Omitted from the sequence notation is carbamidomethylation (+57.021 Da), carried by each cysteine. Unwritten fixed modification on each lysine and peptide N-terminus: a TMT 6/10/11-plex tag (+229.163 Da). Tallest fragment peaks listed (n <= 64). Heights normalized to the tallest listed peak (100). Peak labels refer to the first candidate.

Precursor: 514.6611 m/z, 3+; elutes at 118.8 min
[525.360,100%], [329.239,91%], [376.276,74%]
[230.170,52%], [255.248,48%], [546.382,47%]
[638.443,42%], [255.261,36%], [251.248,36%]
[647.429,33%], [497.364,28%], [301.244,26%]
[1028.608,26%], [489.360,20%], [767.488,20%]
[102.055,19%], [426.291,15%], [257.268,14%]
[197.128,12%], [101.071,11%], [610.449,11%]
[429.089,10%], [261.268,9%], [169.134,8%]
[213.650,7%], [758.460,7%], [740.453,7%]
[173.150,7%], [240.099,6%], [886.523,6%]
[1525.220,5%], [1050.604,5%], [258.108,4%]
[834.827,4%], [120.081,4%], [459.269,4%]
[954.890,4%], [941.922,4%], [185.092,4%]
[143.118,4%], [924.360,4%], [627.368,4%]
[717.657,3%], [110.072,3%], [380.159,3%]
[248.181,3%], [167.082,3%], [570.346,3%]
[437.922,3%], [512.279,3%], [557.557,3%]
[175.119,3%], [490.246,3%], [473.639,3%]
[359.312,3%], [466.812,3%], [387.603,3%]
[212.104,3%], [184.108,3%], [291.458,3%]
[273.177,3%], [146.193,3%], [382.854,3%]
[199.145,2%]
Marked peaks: 376.276 (y1), 489.360 (y2), 546.382 (y3), 647.429 (y4), 329.239 (b1), 426.291 (b2), 525.360 (b3), 638.443 (b4), 767.488 (b5), 758.460 (y5-NH3), 886.523 (y6-H2O), 301.244 (a1), 497.364 (a3), 610.449 (a4), 169.134 (int(PV-CO)), 197.128 (int(PV)), 240.099 (int(EQ-H2O)), 258.108 (int(EQ)), 101.071 (Imm-Q), 102.055 (Imm-E), 230.170 (intact tag)
Suggested sequence: VPVLEQTGIK
ID confidence: very strong, 99%
Also possible: -
Elemental formula: C65[13C]8H126N14[15N]2O19; Calculated mass: 1540.9594 Da; Precursor error: +1.3 ppm; Intensity explained: 67%; Bond coverage: 9 of 9; Precursor neutral mass: 1540.961 Da; Order not fixed by the main ion series: none

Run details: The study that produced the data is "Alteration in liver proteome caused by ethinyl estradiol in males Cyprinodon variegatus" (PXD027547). Organism of origin: Cyprinodon variegatus. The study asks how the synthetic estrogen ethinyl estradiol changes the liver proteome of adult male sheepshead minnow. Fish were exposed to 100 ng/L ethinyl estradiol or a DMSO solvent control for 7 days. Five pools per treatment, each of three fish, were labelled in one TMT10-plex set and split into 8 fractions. Experimental condition: run type: fraction series; material: liver; sex: male; TMT mix: 5 ethinyl estradiol 100 ng/L pools and 5 solvent control (DMSO) pools; time: 7 days exposure. The digesting enzyme was trypsin. The mass spectrometer used for acquisition was LTQ Orbitrap Elite.